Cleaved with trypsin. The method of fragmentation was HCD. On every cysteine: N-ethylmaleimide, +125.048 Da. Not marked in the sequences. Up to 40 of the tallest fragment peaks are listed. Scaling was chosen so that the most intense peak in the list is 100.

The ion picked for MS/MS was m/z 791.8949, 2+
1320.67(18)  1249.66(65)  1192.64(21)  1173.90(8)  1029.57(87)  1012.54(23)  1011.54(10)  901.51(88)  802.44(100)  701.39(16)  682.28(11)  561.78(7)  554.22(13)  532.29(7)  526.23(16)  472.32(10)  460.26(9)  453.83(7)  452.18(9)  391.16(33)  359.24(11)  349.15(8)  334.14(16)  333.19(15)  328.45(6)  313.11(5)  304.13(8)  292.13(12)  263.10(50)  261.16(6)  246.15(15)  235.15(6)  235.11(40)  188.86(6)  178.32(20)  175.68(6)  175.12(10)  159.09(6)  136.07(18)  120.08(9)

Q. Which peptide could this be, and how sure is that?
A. DFAGYQVTNDLLAR - 0.99

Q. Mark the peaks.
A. y7+ (802.44) | y8+ (901.51) | y9+ (1029.57) | y11+ (1249.66) | b2+ (263.10) | a2+ (235.11) | b4+ (391.16) | y9-NH3+ (1012.54) | y10+ (1192.64) | Imm-Y (136.07) | y12+ (1320.67) | b3+ (334.14) | a5+ (526.23) | y6+ (701.39) | y2+ (246.15) | b5+ (554.22) | YQ internal (292.13) | y3+ (359.24) | b6+ (682.28) | y1+ (175.12) | y4+ (472.32) | Imm-F (120.08) | GYQ internal (349.15)

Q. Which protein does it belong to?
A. ornithine carbamoyltransferase (RHTO0S_06e07646g, A0A061AWF9, Rhodotorula toruloides), residues 314 to 327; it is shared, with other genes numbering 3.